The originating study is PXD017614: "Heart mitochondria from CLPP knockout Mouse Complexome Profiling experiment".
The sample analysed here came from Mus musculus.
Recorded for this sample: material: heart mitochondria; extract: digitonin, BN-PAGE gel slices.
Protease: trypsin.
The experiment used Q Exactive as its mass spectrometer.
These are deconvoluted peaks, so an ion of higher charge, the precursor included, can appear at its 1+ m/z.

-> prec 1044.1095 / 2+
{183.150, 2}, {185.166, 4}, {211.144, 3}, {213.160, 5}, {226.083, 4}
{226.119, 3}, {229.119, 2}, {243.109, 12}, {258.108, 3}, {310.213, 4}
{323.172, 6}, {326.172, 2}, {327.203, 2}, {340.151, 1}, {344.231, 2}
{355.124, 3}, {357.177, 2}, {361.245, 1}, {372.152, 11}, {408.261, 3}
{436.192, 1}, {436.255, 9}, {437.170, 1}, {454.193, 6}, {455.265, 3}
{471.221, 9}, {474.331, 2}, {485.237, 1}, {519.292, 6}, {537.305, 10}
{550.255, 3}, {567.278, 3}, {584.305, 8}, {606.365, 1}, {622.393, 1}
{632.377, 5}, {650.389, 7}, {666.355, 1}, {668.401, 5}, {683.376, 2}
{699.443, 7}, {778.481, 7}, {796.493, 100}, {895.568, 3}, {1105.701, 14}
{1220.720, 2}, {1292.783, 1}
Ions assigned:
y3 +TIK	361.245
y4 +L	474.331
y6 +PQ	699.443
y7 +P	796.493
y8 +V	895.568
y10 +PL	1105.701
y11 +D	1220.720
b2 +LV	213.160
b3 +N	327.203
b4 +Q	455.265
b5 +E	584.305
b6 +V	683.376
y7-18	778.481
b5-17	567.278
b6-17	666.355
a2	185.166
PL-28 internal	183.150
PL internal	211.144
PQ internal	226.119
EV internal	229.119
NQ internal	243.109
QE internal	258.108
PLV internal	310.213
PPQ internal	323.172
DPL internal	326.172
QEV internal	357.177
NQE internal	372.152
PPQL internal	436.255
VNQE internal	471.221
PPQLT internal	537.305
PLVPPQ internal	632.377
PPQLTI internal	650.389
Proposed peptides: {"LVNQEVLADPLVPPQLTIK": 0.99}
Modifications: none
Formula: C96H163N23O28
Share of listed intensity explained: 86%
Backbone bonds with an ion: 12 of 18
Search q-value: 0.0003
Observed mass: 2086.204 Da